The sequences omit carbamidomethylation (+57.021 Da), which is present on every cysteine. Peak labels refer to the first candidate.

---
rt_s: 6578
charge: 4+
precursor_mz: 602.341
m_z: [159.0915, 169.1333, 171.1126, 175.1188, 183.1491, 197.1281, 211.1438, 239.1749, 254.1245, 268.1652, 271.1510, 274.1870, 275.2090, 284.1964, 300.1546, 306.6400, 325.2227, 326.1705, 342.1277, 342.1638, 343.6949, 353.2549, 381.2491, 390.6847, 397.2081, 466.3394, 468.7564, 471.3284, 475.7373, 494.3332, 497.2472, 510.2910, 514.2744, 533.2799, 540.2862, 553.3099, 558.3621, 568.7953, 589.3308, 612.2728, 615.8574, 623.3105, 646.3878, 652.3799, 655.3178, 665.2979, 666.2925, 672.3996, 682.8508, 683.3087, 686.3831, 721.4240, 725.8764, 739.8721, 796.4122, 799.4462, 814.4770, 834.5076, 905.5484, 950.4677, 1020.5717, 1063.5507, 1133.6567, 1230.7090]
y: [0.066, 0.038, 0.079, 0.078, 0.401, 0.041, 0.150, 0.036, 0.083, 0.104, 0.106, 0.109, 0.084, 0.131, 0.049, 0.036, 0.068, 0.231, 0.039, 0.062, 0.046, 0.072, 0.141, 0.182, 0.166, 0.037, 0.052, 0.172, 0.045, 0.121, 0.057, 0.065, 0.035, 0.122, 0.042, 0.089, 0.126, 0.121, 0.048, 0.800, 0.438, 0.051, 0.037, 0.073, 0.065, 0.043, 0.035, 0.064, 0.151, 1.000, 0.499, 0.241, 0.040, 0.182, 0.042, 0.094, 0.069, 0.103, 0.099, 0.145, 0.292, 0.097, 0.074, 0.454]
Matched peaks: 275.2090 (y2 +KK), 471.3284 (y4 +PV), 558.3621 (y5 +S), 721.4240 (y6 +Y), 834.5076 (y7 +I), 905.5484 (y8 +A), 1020.5717 (y9 +D), 1133.6567 (y10 +I), 1230.7090 (y11 +P), 615.8574 (y11^2), 672.3996 (y12^2 +I), 271.1510 (b2 +NR), 497.2472 (b4 +PE), 612.2728 (b5 +D), 306.6400 (b5^2), 683.3087 (b6 +A), 390.6847 (b7^2 +P), 950.4677 (b9 +IG), 475.7373 (b9^2), 1063.5507 (b10 +L), 254.1245 (b2-NH3), 665.2979 (b6-H2O), 655.3178 (a6), 169.1333 (PV-CO internal), 171.1126 (IG internal), 183.1491 (PI-CO internal), 197.1281 (PV internal), 211.1438 (PI internal), 268.1652 (PIG internal), 284.1964 (IGL internal), 300.1546 (IDA internal), 325.2227 (PVK internal), 326.1705 (PID internal), 342.1277 (PED internal), 381.2491 (PIGL internal), 397.2081 (DAPI internal), 494.3332 (PIGLI internal), 510.2910 (PIDAI internal)
Leading candidate: NRPEDAPIGLIPIDAIYSPVKK, probability 0.99
PTMs: none
Molecular formula: C110H180N28O32
Organism: Ruegeria pomeroyi
Measured neutral mass: 2405.335 Da
Probable co-eluting peptide: RAPVEVFHEALDNIKPSVEVR [z=4] - 175.1188 (y1), 274.1870 (y2), 553.3099 (b5), 589.3308 (y5), 652.3799 (b6), 686.3831 (y6), 799.4462 (b7), 814.4770 (y7)

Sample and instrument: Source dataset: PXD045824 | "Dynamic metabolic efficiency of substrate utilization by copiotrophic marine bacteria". Organisms in this study: Alteromonas macleodii and Ruegeria pomeroyi DSS-3. Experimental condition: strain: DSS-3; material: cells; medium: glucose + acetate. Proteins were digested with trypsin. What were the spectra measured on? Orbitrap Fusion.